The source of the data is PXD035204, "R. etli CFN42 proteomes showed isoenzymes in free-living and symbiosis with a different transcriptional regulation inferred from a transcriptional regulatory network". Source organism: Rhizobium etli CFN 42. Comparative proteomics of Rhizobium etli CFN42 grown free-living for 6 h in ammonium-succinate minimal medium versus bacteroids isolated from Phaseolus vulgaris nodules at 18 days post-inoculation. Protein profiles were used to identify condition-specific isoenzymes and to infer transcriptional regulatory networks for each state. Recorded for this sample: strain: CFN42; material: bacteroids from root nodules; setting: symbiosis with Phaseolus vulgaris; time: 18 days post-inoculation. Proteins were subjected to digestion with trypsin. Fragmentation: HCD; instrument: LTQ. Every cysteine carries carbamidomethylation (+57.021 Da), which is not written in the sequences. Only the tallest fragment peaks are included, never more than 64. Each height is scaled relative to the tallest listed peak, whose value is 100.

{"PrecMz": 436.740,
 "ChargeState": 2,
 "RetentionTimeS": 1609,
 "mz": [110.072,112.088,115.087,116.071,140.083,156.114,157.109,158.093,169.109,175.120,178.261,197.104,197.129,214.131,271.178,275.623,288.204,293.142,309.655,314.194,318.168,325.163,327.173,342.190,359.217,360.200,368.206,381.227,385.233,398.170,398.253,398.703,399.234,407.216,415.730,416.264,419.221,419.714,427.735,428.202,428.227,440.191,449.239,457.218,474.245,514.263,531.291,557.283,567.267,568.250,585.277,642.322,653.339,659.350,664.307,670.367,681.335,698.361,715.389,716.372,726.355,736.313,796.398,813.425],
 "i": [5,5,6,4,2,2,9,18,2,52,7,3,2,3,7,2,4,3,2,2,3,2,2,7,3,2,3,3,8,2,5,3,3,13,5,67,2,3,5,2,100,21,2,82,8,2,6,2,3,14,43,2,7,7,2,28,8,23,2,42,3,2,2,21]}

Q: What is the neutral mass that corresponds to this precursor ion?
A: It is 871.465 Da, since (m/z − 1.00728) × 2 gives that value.

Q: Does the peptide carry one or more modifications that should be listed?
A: No modification to report.

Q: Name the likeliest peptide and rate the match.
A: {"RGQDQLR": 0.99}

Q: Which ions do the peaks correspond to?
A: 175.120 is y1; 288.204 is y2; 416.264 is y3; 531.291 is y4; 659.350 is y5; 716.372 is y6; 214.131 is b2; 342.190 is b3; 457.218 is b4; 585.277 is b5; 293.142 is b5++; 698.361 is b6; 157.109 is y1-H2O; 158.093 is y1-NH3; 271.178 is y2-NH3; 398.253 is y3-H2O; 399.234 is y3-NH3; 514.263 is y4-NH3; 642.322 is y5-NH3; 197.104 is b2-NH3; 325.163 is b3-NH3; 440.191 is b4-NH3; 567.267 is b5-H2O; 568.250 is b5-NH3; 681.335 is b6-NH3; 314.194 is a3; 557.283 is a5; 670.367 is a6; 427.735 is precursor-H2O++; 428.227 is precursor-NH3++; 112.088 is immonium R-NH3

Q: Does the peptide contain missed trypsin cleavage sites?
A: Yes; the enzyme missed 1, after R1.

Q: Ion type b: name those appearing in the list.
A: b2, b3, b4, b5 and b6.

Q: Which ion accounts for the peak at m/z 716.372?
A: You are looking at y6 at m/z 716.372, which corresponds to the last 6 residues (GQDQLR), charge 1+.

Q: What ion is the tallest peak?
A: The m/z 428.227 peak is precursor-NH3++, meaning the whole peptide after loss of ammonia.